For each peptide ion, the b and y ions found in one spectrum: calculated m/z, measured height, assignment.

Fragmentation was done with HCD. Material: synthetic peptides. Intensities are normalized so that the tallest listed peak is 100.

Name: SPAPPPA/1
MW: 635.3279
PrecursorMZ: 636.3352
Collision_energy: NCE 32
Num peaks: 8
185.092 3 b2
187.108 11 y2
256.129 6 b3
284.160 43 y3
353.182 10 b4
381.213 100 y4
450.235 4 b5
452.250 4 y5

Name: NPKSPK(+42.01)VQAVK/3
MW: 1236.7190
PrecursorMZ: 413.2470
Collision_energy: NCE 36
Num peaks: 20
147.113 100 y1
212.103 6 b2
246.181 53 y2
317.218 59 y3
340.198 21 b3
347.698 6 b6 2+
406.255 24 y7 2+
427.230 30 b4
445.277 60 y4
449.771 3 y8 2+
513.819 3 y9 2+
524.283 11 b5
544.345 83 y5
562.345 10 y10 2+
694.388 12 b6
714.451 13 y6
793.457 3 b7
811.504 32 y7
898.536 36 y8
1026.631 3 y9

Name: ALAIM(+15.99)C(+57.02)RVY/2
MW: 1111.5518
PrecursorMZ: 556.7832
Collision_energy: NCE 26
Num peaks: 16
182.081 100 y1
185.128 56 b2
256.166 33 b3
281.150 6 y2
369.250 8 b4
372.662 6 y5 2+
416.712 6 b7 2+
429.204 12 y6 2+
464.723 31 y7 2+
466.246 21 b8 2+
521.265 10 y8 2+
597.281 21 y4
744.317 62 y5
857.401 38 y6
928.438 81 y7
931.485 21 b8

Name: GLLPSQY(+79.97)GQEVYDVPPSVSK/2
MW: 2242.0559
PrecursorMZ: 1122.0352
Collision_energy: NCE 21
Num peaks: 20
234.145 3 y2
517.298 3 y5
596.340 1 b6
614.351 66 y6
713.419 6 y7
828.446 3 y8
839.370 3 b7
980.440 100 y17 2+
991.509 6 y9
1024.450 1 b9
1036.982 14 y18 2+
1090.578 1 y10
1153.493 1 b10
1219.620 1 y11
1252.561 6 b11
1404.701 3 y13
1415.624 1 b12
1530.651 3 b13
1629.720 29 b14
1726.772 1 b15

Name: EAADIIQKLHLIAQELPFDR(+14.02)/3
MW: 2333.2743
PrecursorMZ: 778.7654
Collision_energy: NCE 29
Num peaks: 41
189.135 24 y1
201.087 24 b2
226.119 5 y3 2+
272.124 8 b3
274.645 6 y4 2+
304.162 2 y2
387.151 31 b4
451.230 2 y3
495.256 1 y8 2+
500.235 30 b5
548.283 94 y4
551.798 12 y9 2+
560.311 43 b10 2+
608.340 16 y10 2+
613.319 9 b6
616.854 45 b11 2+
661.367 42 y5
673.396 28 b12 2+
676.870 16 y11 2+
708.914 18 b13 2+
741.378 6 b7
772.943 13 b14 2+
790.409 43 y6
797.459 17 y13 2+
837.465 25 b15 2+
861.489 29 y14 2+
894.007 17 b16 2+
918.031 73 y15 2+
974.573 20 y16 2+
982.557 15 b9
989.505 100 y8
1032.086 32 y17 2+
1067.605 32 y18 2+
1073.581 4 b19 2+
1102.589 56 y9
1119.616 6 b10
1215.673 18 y10
1232.700 2 b11
1345.784 1 b12
1352.732 6 y11
1465.816 4 y12

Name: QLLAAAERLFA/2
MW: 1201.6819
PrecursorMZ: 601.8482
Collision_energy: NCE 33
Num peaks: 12
237.123 6 y2
242.150 37 b2
355.234 22 b3
426.271 2 b4
506.309 8 y4
557.324 3 b10 2+
635.351 16 y5
706.388 53 y6
777.425 83 y7
848.462 100 y8
961.547 97 y9
1074.631 6 y10

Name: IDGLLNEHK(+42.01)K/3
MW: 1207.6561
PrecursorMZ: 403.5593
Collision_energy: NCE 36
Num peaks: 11
147.113 55 y1
229.118 25 b2
286.140 48 b3
317.218 100 y2
349.185 6 y5 2+
399.224 22 b4
405.727 19 y6 2+
454.277 70 y3
583.320 29 y4
697.363 86 y5
810.447 68 y6